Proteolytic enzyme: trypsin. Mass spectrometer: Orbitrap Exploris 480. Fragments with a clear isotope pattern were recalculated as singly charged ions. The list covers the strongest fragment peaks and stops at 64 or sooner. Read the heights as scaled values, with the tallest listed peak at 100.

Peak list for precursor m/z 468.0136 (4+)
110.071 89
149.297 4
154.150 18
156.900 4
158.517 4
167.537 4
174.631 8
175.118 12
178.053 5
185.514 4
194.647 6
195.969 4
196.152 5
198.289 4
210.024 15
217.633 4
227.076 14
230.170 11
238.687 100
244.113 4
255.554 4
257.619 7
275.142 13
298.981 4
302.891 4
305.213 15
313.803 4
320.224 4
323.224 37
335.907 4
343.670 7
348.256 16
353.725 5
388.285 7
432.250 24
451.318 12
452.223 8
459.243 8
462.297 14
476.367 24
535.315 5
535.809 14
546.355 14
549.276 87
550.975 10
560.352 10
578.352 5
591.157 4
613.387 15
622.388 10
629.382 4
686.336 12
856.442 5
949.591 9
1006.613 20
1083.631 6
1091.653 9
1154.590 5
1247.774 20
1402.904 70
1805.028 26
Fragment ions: {"175.118": "y(1) +R", "452.223": "y(3) +NY", "549.276": "y(4) +P", "275.142": "y(4) 2+", "686.336": "y(5) +H", "343.670": "y(5) 2+", "856.442": "y(7) +GI", "535.809": "b(4) 2+", "949.591": "b(3)-CH4SO", "1006.613": "b(4)-CH4SO", "110.071": "immonium H", "305.213": "tag ion"}
First choice: [+304.2071]-M[+15.9949]K[+304.2071]EGIHPNYR, very high, 99%
Mods: a TMTpro tag on the N-terminus, oxidation on M1 and a TMTpro tag on K2
Calculated monoisotopic mass: 1868.0224 Da
Mass error: +1.6 ppm
Explained intensity: 32%
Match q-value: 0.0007
Residues the ladder does not order: M1-E3, N8-Y9